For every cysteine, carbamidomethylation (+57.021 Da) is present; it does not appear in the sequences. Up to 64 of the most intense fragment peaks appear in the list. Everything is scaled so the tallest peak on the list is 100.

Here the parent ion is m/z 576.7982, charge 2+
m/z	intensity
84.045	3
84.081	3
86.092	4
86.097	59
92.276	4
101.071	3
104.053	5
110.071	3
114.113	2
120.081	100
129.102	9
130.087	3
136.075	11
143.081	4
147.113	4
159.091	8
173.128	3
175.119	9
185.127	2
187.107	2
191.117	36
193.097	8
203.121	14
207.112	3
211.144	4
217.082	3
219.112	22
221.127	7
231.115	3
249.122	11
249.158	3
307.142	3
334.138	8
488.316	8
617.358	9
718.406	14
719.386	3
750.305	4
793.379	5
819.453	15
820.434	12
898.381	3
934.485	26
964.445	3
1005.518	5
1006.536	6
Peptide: FADTTETIVR (prob. 0.99)
PTMs: none; Monoisotopic mass: 1151.5823 Da; Precursor mass error: -0.4 ppm; Matched intensity: 66%; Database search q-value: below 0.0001; Measured neutral mass: 1151.582 Da; Order not shown by the fragments: T7-V9
Identified fragments: y1+ 175.119; y4+ 488.316; y5+ 617.358; y6+ 718.406; y7+ 819.453; y8+ 934.485; y9+ 1005.518; b2+ 219.112; b3+ 334.138; a2+ 191.117; int(DT) 217.082; imm. E-H2O 84.045; imm. L/I 86.097; imm. F 120.081

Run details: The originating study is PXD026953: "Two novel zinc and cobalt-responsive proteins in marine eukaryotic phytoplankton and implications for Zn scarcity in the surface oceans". Experimental condition: organism: Thalassiosira pseudonana; strain: CCMP1335; material: whole cells; treatment: zinc added (no cobalt); time: log phase; medium: EDTA-buffered trace metal seawater medium. The peptides result from digestion with trypsin. Data acquired on Q Exactive.